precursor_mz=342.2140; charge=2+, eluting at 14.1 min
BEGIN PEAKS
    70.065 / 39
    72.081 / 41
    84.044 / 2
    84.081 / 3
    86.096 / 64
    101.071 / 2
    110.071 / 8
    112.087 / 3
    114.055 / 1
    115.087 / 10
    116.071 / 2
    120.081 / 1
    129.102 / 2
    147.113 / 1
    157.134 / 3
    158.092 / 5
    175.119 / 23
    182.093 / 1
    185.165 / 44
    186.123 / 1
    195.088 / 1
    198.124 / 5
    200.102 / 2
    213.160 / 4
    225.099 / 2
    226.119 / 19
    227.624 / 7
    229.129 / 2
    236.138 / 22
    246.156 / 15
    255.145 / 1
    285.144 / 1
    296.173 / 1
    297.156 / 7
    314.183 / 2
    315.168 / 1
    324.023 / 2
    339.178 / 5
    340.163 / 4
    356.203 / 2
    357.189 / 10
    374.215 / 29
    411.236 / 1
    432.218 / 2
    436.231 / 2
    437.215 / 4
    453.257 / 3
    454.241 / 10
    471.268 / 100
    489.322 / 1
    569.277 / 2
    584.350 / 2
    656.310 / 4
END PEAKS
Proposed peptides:
#1 VLPAGAR: 65%
Precursor neutral mass: 682.413 Da
Peaks accounted for:
BEGIN PEAKS
    70.065 / 39 (P immonium)
    72.081 / 41 (V immonium)
    84.044 / 2 (?)
    84.081 / 3 (?)
    86.096 / 64 (L/I immonium)
    101.071 / 2 (?)
    110.071 / 8 (?)
    112.087 / 3 (R-NH3 immonium)
    114.055 / 1 (?)
    115.087 / 10 (?)
    116.071 / 2 (?)
    120.081 / 1 (?)
    129.102 / 2 (?)
    147.113 / 1 (?)
    157.134 / 3 (?)
    158.092 / 5 (y1-NH3)
    175.119 / 23 (y1)
    182.093 / 1 (?)
    185.165 / 44 (a2)
    186.123 / 1 (?)
    195.088 / 1 (?)
    198.124 / 5 (?)
    200.102 / 2 (internal-AGA)
    213.160 / 4 (b2)
    225.099 / 2 (?)
    226.119 / 19 (internal-PAG)
    227.624 / 7 (y5-NH3++)
    229.129 / 2 (y2-NH3)
    236.138 / 22 (y5++)
    246.156 / 15 (y2)
    255.145 / 1 (?)
    285.144 / 1 (?)
    296.173 / 1 (?)
    297.156 / 7 (internal-PAGA)
    314.183 / 2 (?)
    315.168 / 1 (?)
    324.023 / 2 (?)
    339.178 / 5 (?)
    340.163 / 4 (?)
    356.203 / 2 (y4-H2O)
    357.189 / 10 (y4-NH3)
    374.215 / 29 (y4)
    411.236 / 1 (?)
    432.218 / 2 (?)
    436.231 / 2 (?)
    437.215 / 4 (?)
    453.257 / 3 (?)
    454.241 / 10 (y5-NH3)
    471.268 / 100 (y5)
    489.322 / 1 (?)
    569.277 / 2 (?)
    584.350 / 2 (y6)
    656.310 / 4 (?)
END PEAKS

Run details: Species of origin: Toxoplasma gondii ME49. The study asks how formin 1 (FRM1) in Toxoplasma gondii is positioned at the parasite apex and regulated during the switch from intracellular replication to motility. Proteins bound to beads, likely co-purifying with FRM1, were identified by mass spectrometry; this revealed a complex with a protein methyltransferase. Recorded for this sample: strain: ME49; extract: in-gel tryptic digest. The protein sample was treated with trypsin for digestion. Recorded on Orbitrap Eclipse.